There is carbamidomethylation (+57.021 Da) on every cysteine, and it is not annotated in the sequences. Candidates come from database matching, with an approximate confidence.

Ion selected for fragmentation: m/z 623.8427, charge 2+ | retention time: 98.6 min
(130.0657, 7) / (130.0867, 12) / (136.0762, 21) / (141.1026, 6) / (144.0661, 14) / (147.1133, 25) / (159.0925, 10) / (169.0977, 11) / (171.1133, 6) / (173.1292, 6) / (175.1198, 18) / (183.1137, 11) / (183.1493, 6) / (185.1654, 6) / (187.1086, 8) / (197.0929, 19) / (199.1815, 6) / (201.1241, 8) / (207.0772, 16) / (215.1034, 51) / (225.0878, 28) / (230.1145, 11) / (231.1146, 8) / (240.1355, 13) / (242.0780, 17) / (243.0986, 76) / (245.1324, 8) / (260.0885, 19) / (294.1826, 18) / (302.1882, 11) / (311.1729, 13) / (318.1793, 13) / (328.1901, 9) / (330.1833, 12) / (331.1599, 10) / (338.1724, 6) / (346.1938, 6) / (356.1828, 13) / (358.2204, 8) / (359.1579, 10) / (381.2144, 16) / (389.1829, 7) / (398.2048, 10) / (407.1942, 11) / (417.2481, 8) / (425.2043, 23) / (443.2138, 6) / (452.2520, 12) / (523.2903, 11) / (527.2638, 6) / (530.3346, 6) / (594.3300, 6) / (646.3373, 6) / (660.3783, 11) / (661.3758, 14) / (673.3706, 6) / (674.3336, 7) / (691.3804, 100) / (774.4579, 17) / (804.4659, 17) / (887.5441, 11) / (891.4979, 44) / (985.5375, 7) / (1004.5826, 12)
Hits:
1. [+42.0106]-EALSLPAAASFK	more likely than not, 80%
Neutral mass: 1245.671 Da
Peak assignments:
(130.0657, 7) (none) / (130.0867, 12) (y1-NH3) / (136.0762, 21) (none) / (141.1026, 6) (int. PA-CO) / (144.0661, 14) (a1) / (147.1133, 25) (y1) / (159.0925, 10) (none) / (169.0977, 11) (int. PA) / (171.1133, 6) (none) / (173.1292, 6) (int. LS-CO) / (175.1198, 18) (none) / (183.1137, 11) (int. LS-H2O) / (183.1493, 6) (none) / (185.1654, 6) (none) / (187.1086, 8) (none) / (197.0929, 19) (none) / (199.1815, 6) (none) / (201.1241, 8) (int. LS) / (207.0772, 16) (none) / (215.1034, 51) (a2) / (225.0878, 28) (b2-H2O) / (230.1145, 11) (int. AAS) / (231.1146, 8) (none) / (240.1355, 13) (int. PAA) / (242.0780, 17) (none) / (243.0986, 76) (b2) / (245.1324, 8) (none) / (260.0885, 19) (none) / (294.1826, 18) (y2) / (302.1882, 11) (none) / (311.1729, 13) (int. PAAA) / (318.1793, 13) (none) / (328.1901, 9) (a3) / (330.1833, 12) (none) / (331.1599, 10) (none) / (338.1724, 6) (b3-H2O) / (346.1938, 6) (y7^2) / (356.1828, 13) (b3) / (358.2204, 8) (none) / (359.1579, 10) (none) / (381.2144, 16) (y3) / (389.1829, 7) (none) / (398.2048, 10) (int. PAAAS) / (407.1942, 11) (none) / (417.2481, 8) (none) / (425.2043, 23) (b4-H2O) / (443.2138, 6) (b4) / (452.2520, 12) (y4) / (523.2903, 11) (y5) / (527.2638, 6) (none) / (530.3346, 6) (none) / (594.3300, 6) (y6) / (646.3373, 6) (none) / (660.3783, 11) (none) / (661.3758, 14) (none) / (673.3706, 6) (y7-H2O) / (674.3336, 7) (none) / (691.3804, 100) (y7) / (774.4579, 17) (none) / (804.4659, 17) (y8) / (887.5441, 11) (none) / (891.4979, 44) (y9) / (985.5375, 7) (none) / (1004.5826, 12) (y10)

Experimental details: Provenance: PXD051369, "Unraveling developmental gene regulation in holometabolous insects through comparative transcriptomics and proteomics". Organism of origin: Bombyx mori. Enzyme: trypsin. Tandem mass spectra were obtained on Orbitrap Exploris 480 by means of HCD fragmentation.